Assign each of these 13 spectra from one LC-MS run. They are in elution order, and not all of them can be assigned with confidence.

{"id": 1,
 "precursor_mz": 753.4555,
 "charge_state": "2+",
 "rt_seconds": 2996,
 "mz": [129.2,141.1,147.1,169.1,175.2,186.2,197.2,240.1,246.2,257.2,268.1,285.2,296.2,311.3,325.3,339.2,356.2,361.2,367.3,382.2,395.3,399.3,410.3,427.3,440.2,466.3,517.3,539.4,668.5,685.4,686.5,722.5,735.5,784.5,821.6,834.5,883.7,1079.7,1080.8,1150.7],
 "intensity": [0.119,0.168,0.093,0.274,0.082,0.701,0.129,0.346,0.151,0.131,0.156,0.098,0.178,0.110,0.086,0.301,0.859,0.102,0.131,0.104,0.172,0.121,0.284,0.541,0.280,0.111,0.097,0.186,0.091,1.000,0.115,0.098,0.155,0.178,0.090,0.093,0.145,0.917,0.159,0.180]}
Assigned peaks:
147.1  y1
246.2  y2
361.2  y3
517.3  y5
685.4  y7
784.5  y8
883.7  y9
1079.7  y11
1150.7  y12
668.5  y13(2+)
356.2  b3
427.3  b4
722.5  b7
821.6  b8
129.2  y1-18
339.2  b3-17
410.3  b4-17
399.3  a4
686.5  y7 isotope
1080.8  y11 isotope
Ranked matches: {"VAK[Carbamidomethyl]APVVVPAGVDVK": "65%", "[Carbamidomethyl]-VAKAPVVVPAGVDVK": "10%", "other": "25%"}
Too few site-determining ions to place the modification firmly.
Measured neutral mass: 1504.896 Da

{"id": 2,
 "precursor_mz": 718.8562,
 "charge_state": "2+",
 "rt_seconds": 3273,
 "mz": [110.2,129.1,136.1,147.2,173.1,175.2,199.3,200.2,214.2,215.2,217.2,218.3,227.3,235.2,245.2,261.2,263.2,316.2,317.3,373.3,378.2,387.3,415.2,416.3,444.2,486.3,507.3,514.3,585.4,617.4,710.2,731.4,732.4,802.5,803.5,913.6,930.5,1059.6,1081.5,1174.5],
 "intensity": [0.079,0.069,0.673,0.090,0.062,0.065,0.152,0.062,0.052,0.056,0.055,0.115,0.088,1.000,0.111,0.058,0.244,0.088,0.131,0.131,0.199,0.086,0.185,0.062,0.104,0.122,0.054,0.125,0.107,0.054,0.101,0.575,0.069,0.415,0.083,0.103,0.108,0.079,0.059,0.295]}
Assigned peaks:
147.2  y1
218.3  y2
317.3  y3
416.3  y4
731.4  y6
802.5  y7
930.5  y8
1059.6  y9
1174.5  y10
263.2  b2
378.2  b3
507.3  b4
129.1  y1-18
913.6  y8-17
245.2  b2-18
235.2  a2
710.2  precursor-18(2+)
732.4  y6 isotope
Ranked matches: {"YVDEQAPW[Dioxidation]VVAK": "85%", "other": "15%"}
Bonds covered: 9 of 11
Measured neutral mass: 1435.698 Da

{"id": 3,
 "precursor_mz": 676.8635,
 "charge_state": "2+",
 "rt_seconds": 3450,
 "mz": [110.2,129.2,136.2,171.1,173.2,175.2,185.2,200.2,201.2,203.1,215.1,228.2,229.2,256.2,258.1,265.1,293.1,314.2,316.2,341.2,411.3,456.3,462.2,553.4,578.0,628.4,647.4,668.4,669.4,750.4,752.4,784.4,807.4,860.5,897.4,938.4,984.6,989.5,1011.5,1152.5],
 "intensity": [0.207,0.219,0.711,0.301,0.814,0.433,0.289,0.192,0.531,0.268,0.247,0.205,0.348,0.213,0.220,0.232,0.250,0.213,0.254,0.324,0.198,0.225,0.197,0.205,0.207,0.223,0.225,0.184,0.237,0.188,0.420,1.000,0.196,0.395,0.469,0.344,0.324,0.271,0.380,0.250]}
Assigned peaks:
175.2  y1
647.4  y6
784.4  y7
897.4  y8
984.6  y9
578.0  y11(2+)
628.4  y12(2+)
256.2  b3
456.3  b5
229.2  y2-17
989.5  b10-17
171.1  a2
341.2  a4
228.2  a3 or y2-18
110.2  imm H
Ranked matches: {"PTGLSIHNVSTAR": "90%"}
Bonds covered: 8 of 12
Measured neutral mass: 1351.712 Da

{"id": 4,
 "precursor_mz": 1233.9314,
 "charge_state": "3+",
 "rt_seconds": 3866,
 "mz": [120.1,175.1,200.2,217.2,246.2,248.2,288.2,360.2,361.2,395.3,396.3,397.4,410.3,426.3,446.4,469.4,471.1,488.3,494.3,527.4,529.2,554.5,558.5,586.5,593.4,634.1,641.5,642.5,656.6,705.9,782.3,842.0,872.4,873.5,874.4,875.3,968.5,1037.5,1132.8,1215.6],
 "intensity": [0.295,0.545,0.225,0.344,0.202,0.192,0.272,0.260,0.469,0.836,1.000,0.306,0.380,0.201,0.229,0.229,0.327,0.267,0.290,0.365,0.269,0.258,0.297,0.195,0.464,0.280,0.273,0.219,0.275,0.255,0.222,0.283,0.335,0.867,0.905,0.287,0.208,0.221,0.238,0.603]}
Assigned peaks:
175.1  y1
288.2  y2
873.5  y21(3+)
410.3  b4-18
Ranked matches: {"TPQTIGEELLDYRNYLEM[Oxidation]EVEVNRGSDGWLR as its M+1 isotope": "55%", "other": "45%"}
Measured neutral mass: 3698.772 Da (M+1 peak)

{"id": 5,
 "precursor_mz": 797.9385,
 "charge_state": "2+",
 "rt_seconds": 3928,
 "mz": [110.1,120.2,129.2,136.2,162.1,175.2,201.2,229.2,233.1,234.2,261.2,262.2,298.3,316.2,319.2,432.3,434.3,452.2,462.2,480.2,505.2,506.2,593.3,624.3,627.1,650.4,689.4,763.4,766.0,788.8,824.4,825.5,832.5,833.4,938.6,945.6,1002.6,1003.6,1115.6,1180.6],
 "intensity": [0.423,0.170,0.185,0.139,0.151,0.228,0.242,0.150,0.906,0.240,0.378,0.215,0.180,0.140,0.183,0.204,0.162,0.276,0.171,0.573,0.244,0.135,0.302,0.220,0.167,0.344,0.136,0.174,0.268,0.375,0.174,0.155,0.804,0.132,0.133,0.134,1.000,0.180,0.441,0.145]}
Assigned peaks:
175.2  y1
832.5  y7
945.6  y8
1002.6  y9
1115.6  y10
627.1  y11(2+)
480.2  b5
593.3  b6
650.4  b7
763.4  b8
462.2  b5-18
452.2  a5
788.8  precursor-18(2+)
110.1  imm H
120.2  imm F
833.4  y7 isotope
1003.6  y9 isotope
Ranked matches: {"[Delta:H(2)C(2)]-GGTTHLGLPVFNTVR": "30%", "other": "70%"}
Measured neutral mass: 1593.862 Da

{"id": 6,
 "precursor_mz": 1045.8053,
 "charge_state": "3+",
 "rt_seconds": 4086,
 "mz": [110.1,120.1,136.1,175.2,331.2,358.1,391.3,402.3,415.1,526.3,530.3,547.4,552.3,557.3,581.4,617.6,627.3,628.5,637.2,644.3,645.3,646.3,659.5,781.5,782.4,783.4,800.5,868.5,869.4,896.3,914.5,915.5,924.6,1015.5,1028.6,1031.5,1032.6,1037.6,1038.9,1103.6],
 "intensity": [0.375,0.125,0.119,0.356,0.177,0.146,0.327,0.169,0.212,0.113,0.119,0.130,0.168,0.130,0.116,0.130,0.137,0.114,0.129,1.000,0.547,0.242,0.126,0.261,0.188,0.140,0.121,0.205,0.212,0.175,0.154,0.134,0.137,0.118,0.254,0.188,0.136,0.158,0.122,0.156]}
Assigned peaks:
175.2  y1
391.3  y3
547.4  y5
644.3  y6
868.5  y8
1031.5  y9
659.5  y12(2+)
1038.9  y19(2+)
800.5  b9
530.3  y5-17
627.3  y6-17
781.5  y7 or y14(2+)
110.1  imm H
120.1  imm F
136.1  imm Y
645.3  y6 isotope
1032.6  y9 isotope
Ranked matches: {"GSGAGIHGYLFNN[Deamidated]GDLEDSQAYSHPGVSER": "60%", "GSGAGIHGYLFN[Deamidated]NGDLEDSQAYSHPGVSER": "5%", "other": "35%"}
Too few site-determining ions to place the modification firmly.
Measured neutral mass: 3134.394 Da

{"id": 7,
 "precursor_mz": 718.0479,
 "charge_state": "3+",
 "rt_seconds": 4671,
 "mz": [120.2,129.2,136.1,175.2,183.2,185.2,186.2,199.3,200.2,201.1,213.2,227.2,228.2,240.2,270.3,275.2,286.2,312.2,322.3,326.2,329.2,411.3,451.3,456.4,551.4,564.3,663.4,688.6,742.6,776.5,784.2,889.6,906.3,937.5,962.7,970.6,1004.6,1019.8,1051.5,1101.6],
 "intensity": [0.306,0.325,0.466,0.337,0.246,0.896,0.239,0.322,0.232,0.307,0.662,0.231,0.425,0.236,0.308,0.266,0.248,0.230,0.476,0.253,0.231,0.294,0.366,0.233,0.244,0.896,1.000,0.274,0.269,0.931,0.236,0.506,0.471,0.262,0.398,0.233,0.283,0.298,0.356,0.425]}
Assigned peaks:
175.2  y1
322.3  y2
451.3  y3
564.3  y4
663.4  y5
776.5  y6
889.6  y7
1004.6  y8
1101.6  y9
551.4  y9(2+)
129.2  b2(2+)
937.5  b8
1051.5  b9
240.2  b2-17
688.6  b12(2+) or y17-18(3+)
120.2  imm F
136.1  imm Y
Ranked matches: {"AK[Carbamidomethyl]TVYSTENPDLLVLEFR": "55%", "AKTVYSTE[Carbamidomethyl]NPDLLVLEFR": "10%", "other": "35%"}
Too few site-determining ions to place the modification firmly.
Measured neutral mass: 2151.122 Da

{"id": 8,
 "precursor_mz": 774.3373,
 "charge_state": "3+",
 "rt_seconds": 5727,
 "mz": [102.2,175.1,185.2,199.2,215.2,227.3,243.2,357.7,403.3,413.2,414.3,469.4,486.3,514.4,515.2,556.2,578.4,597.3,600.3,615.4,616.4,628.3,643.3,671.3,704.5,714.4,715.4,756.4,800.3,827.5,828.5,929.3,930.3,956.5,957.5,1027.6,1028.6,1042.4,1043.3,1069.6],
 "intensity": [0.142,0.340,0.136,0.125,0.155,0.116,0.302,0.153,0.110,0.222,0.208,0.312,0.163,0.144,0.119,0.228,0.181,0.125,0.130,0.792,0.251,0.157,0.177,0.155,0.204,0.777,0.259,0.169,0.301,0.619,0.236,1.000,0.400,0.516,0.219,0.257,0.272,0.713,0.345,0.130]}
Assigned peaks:
175.1  y1
1042.4  y8
643.3  b7
714.4  b8
1043.3  y8 isotope
Ranked matches: {"AEGQADAAM[Oxidation]EDGDTLIFMN[Deamidated]FR as its M+2 isotope": "30%", "AEGQ[Deamidated]ADAAM[Oxidation]EDGDTLIFMNFR as its M+2 isotope": "15%", "other": "55%"}
Measured neutral mass: 2319.990 Da (M+2 peak)

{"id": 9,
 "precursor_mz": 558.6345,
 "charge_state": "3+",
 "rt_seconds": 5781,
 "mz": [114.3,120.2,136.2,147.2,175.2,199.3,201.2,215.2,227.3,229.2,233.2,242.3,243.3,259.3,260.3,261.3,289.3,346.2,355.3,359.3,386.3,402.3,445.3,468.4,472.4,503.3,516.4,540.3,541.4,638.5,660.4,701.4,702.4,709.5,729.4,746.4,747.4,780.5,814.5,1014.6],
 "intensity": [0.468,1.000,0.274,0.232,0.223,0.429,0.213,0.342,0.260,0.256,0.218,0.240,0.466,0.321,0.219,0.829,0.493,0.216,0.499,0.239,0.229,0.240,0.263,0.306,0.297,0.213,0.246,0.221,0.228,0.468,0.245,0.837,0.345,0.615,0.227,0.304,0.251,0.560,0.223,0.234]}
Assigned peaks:
147.2  y1
260.3  y2
468.4  y4
638.5  y6
709.5  y7
355.3  y7(2+)
780.5  y8
1014.6  y10
289.3  b2
402.3  b3
660.4  b5
242.3  y2-18
729.4  b6-18
114.3  a1
261.3  a2
503.3  a4
120.2  imm F
Ranked matches: {"[Acetyl]-VFLEESFAAGLHALK": "90%"}
Bonds covered: 9 of 14
Measured neutral mass: 1672.882 Da

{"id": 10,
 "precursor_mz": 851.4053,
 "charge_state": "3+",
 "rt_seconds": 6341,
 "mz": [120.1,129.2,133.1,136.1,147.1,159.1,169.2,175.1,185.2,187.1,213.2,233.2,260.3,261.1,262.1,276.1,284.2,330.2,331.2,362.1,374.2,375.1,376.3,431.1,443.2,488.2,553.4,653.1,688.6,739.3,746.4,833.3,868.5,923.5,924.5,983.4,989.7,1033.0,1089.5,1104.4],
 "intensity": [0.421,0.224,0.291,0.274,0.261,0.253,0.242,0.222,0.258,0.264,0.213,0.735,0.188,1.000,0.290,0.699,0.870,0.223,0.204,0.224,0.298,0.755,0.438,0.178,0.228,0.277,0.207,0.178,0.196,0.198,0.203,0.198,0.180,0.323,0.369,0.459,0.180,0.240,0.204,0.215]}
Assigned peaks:
147.1  y1
260.3  y2
746.4  y14(2+)
868.5  y16(2+)
983.4  y18(2+)
1033.0  y19(2+)
1089.5  y20(2+)
276.1  b2
375.1  b3
488.2  b4
129.2  y1-18
443.2  y4-17
Ranked matches: {"DC[Carbamidomethyl]VLVDDMIDTGGTLC[Carbamidomethyl]K[Carbamidomethyl]AAEALK": "30%", "other": "70%"}
Measured neutral mass: 2551.194 Da

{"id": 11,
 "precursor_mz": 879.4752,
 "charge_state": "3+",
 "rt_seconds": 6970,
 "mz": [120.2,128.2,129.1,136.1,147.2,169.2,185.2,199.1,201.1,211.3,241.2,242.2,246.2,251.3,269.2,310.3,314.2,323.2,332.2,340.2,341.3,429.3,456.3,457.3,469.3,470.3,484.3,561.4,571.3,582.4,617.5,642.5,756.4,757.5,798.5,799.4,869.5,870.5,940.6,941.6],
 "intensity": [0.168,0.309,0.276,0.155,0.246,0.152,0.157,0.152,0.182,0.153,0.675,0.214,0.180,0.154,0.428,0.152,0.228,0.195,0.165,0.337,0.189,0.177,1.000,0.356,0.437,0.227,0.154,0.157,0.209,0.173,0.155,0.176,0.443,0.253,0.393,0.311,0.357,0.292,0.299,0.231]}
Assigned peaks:
147.2  y1
246.2  y2
456.3  y4
571.3  y5
642.5  y6
756.4  y7
869.5  y8
940.6  y9
323.2  b3-18
457.3  y4 isotope
757.5  y7 isotope
941.6  y9 isotope
Ranked matches: {"[Carbamyl]-LIAELDTPAATLSEDLALNADPLVK": "65%", "other": "35%"}
Measured neutral mass: 2635.404 Da

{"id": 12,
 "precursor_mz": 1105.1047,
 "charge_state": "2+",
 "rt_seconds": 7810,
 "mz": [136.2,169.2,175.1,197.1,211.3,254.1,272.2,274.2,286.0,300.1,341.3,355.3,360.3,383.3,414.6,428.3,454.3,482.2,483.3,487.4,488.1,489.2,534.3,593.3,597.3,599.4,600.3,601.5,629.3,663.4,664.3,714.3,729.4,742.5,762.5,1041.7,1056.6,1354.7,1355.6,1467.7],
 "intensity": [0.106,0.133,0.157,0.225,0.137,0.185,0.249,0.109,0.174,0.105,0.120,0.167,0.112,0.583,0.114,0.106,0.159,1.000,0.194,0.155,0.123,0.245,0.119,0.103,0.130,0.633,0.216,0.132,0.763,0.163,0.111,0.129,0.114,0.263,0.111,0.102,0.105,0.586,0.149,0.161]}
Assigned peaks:
175.1  y1
272.2  y2
600.3  y5
729.4  y6
1354.7  y12
1467.7  y13
197.1  b2
254.1  b3
383.3  b4
482.2  b5
629.3  b6
742.5  b7
169.2  a2
355.3  a4
454.3  a5
483.3  b5 isotope
1355.6  y12 isotope
Ranked matches: {"[Delta:H(2)C(2)]-VAGEVFILPLNAVMESLQPR": "90%"}
Bonds covered: 11 of 19
Measured neutral mass: 2208.195 Da

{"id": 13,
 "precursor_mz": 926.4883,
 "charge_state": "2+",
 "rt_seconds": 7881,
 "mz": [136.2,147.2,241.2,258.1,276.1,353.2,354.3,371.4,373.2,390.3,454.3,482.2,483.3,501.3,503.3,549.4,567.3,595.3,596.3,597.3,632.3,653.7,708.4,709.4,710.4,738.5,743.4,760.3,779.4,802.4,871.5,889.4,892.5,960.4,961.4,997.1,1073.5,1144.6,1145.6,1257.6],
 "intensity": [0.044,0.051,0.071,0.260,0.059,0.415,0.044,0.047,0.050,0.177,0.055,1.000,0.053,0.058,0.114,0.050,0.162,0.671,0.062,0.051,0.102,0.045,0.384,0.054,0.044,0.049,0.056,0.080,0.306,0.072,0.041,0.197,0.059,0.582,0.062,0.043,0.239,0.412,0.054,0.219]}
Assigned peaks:
147.2  y1
276.1  y2
390.3  y3
503.3  y4
632.3  y5
760.3  y6
889.4  y7
960.4  y8
1073.5  y9
1144.6  y10
1257.6  y11
371.4  b3
482.2  b4
595.3  b5
708.4  b6
779.4  b7
892.5  b8
258.1  y2-18
373.2  y3-17
743.4  y6-17
871.5  y7-18
353.2  b3-18
454.3  a4
567.3  a5
483.3  b4 isotope
596.3  b5 isotope
709.4  b6 isotope
961.4  y8 isotope
1145.6  y10 isotope
Ranked matches: {"ELQE[Dehydrated]IIAIAEQELNEK": "80%", "E[Dehydrated]LQEIIAIAEQELNEK": "10%"}
Too few site-determining ions to place the modification firmly.
Measured neutral mass: 1850.962 Da

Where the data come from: The sample analysed here came from Salmonella phage SPN3US. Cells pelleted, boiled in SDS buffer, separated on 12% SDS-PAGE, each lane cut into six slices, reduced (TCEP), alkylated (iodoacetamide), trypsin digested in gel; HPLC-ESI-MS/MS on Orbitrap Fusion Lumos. Sample details: material: cells; medium: M9CA medium with glucose. The proteins were cleaved with trypsin. MS used: Orbitrap Fusion Lumos. Fragment tolerance: 0.5 m/z.